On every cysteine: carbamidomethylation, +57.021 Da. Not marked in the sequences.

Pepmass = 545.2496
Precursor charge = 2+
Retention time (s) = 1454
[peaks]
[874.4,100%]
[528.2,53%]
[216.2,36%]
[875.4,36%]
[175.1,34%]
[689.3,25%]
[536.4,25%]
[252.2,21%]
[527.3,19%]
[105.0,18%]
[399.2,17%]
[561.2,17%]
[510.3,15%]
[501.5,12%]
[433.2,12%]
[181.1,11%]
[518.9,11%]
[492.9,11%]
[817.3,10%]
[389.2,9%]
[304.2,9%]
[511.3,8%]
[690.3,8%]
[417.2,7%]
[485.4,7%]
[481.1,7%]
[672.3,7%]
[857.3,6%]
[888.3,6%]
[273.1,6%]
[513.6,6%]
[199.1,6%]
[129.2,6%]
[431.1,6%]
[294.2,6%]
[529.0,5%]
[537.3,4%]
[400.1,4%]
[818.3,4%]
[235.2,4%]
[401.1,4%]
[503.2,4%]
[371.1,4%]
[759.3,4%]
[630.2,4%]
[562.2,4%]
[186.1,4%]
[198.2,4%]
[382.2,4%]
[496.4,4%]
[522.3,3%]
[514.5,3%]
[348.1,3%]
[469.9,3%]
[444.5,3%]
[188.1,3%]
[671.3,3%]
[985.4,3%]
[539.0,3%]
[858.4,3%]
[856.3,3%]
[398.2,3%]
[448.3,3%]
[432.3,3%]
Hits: {"SQGQQQEER": "99%"}
Chemical formula: C41H68N16O19
Mass error: -0.0 ppm
Cleavages seen: 7 of 8
Source protein: Nuclear mitotic apparatus protein 1 (Numa1, E9Q7G0)
Location: 978-986
Precursor neutral mass: 1088.485 Da
Stretches of unproven order: S1-Q2
Peak annotations: 874.4 (y7); 216.2 (b2); 875.4 (y7 iso1); 175.1 (y1); 689.3 (y5); 536.4 (prec-H2O++); 561.2 (y4); 433.2 (y3); 492.9 (y8-H2O++); 817.3 (y6); 304.2 (y2); 690.3 (y5 iso1); 672.3 (y5-NH3); 857.3 (y7-NH3); 273.1 (b3); 199.1 (b2-NH3); 818.3 (y6 iso1); 562.2 (y4 iso1); 188.1 (a2); 671.3 (y5-H2O); 985.4 (y8-NH3); 858.4 (y7-NH3 iso1); 856.3 (y7-H2O)

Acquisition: The analysed material came from Mus musculus. The study asks how the piRNA-guided protein MIWI2 directs de novo DNA methylation of young transposable elements in male foetal germ cells. Anti-HA affinity purifications from foetal testes of mice carrying HA-tagged SPOCD1 were compared with the same purification from wild-type testes to find SPOCD1-associated proteins, with lysates treated with benzonase. Experimental condition: material: foetal testis; time: embryonic day 16.5; genotype: Spocd1 HA-tagged (Spocd1HA/+); treatment: benzonase; extract: anti-HA immunoprecipitation. Protease for the digest: trypsin. These are HCD spectra acquired on Orbitrap Fusion Lumos. Fragments were measured at unit resolution, so match them within 0.5 m/z.